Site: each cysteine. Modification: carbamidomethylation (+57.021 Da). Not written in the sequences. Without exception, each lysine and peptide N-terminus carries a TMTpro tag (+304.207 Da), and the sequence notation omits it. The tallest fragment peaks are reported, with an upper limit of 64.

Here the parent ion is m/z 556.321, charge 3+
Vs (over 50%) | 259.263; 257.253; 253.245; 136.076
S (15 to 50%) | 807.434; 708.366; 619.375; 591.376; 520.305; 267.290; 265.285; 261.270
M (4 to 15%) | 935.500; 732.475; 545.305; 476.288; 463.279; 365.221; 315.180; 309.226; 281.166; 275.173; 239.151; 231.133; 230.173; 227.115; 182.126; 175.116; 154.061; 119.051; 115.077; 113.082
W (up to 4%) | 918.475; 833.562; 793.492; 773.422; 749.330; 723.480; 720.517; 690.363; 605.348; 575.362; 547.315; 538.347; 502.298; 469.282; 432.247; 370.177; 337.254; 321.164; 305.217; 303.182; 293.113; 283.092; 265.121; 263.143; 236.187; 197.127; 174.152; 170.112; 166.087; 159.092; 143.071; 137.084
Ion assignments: 136.08 (imm Y); 175.12 (y1); 303.18 (y2); 305.22 (whole tag); 463.28 (b2); 502.30 (b3-H2O); 520.31 (b3); 545.31 (y4); 591.38 (a4); 619.38 (b4); 690.36 (y5-H2O); 708.37 (y5); 807.43 (y6); 918.48 (y7-NH3); 935.50 (y7)
Call: GTGVIQVYEIQR
ID confidence: 99%
Modifications: only the fixed ones
Chemical formula: C68[13C]7H124N18[15N]2O22
Bond coverage: 9 of 11

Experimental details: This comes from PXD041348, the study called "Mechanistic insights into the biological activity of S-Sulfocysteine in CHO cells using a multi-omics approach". The sample was prepared from Cricetulus griseus. Conditions of this sample: run type: fraction series; strain: CHO-K1 GS; material: cells; extract: tryptic peptides, high pH reversed-phase fraction; fraction: fraction 2. Digest: trypsin. The instrument was timsTOF Pro.